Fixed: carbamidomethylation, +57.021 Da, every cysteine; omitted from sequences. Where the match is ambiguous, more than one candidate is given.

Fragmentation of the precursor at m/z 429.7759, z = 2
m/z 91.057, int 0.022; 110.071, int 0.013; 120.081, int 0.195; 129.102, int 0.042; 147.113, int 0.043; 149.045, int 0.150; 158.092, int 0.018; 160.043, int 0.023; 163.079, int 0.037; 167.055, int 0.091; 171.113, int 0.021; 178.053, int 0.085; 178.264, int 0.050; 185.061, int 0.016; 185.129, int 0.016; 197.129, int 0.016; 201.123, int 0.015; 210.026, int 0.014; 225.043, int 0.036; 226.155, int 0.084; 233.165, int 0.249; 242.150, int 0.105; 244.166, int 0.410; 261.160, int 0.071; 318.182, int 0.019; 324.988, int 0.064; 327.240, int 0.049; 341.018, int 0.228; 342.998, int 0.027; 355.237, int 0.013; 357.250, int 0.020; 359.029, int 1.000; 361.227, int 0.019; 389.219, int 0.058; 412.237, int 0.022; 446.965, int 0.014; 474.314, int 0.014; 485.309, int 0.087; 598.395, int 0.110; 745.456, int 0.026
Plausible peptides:
1. LFIGAIPK | 99%
PTMs: none; Chemical formula: C43H71N9O9; Matched intensity: 43%; Protein: Probable RNA-binding protein 46 (Rbm46, P86049); Residues: 143-150
Annotation:
m/z 91.057, int 0.022 = ?; 110.071, int 0.013 = ?; 120.081, int 0.195 = immonium F; 129.102, int 0.042 = y_1-H2O; 147.113, int 0.043 = y_1; 149.045, int 0.150 = ?; 158.092, int 0.018 = ?; 160.043, int 0.023 = ?; 163.079, int 0.037 = ?; 167.055, int 0.091 = ?; 171.113, int 0.021 = ?; 178.053, int 0.085 = ?; 178.264, int 0.050 = ?; 185.061, int 0.016 = ?; 185.129, int 0.016 = ?; 197.129, int 0.016 = ?; 201.123, int 0.015 = ?; 210.026, int 0.014 = ?; 225.043, int 0.036 = ?; 226.155, int 0.084 = y_2-H2O; 233.165, int 0.249 = a_2; 242.150, int 0.105 = int. IGA; 244.166, int 0.410 = y_2; 261.160, int 0.071 = b_2; 318.182, int 0.019 = int. FIG; 324.988, int 0.064 = ?; 327.240, int 0.049 = ?; 341.018, int 0.228 = ?; 342.998, int 0.027 = ?; 355.237, int 0.013 = int. IGAI; 357.250, int 0.020 = y_3; 359.029, int 1.000 = ?; 361.227, int 0.019 = ?; 389.219, int 0.058 = int. FIGA; 412.237, int 0.022 = ?; 446.965, int 0.014 = ?; 474.314, int 0.014 = ?; 485.309, int 0.087 = y_5; 598.395, int 0.110 = y_6; 745.456, int 0.026 = y_7

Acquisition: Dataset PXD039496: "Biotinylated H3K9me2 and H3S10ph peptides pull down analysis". The sample originates from Mus musculus. Sample details: strain: EGFP-SSC cell line; material: spermatogonial stem cell lysate; treatment: H3S10ph peptide bait; time: 48 h differentiation co-culture; extract: biotin-streptavidin peptide pull-down, on-bead digest. The enzyme used for digestion was trypsin. Recorded on Orbitrap Fusion Lumos. Peaks come from MaxQuant's processed lists, in which most multiply charged fragments are given as 1+.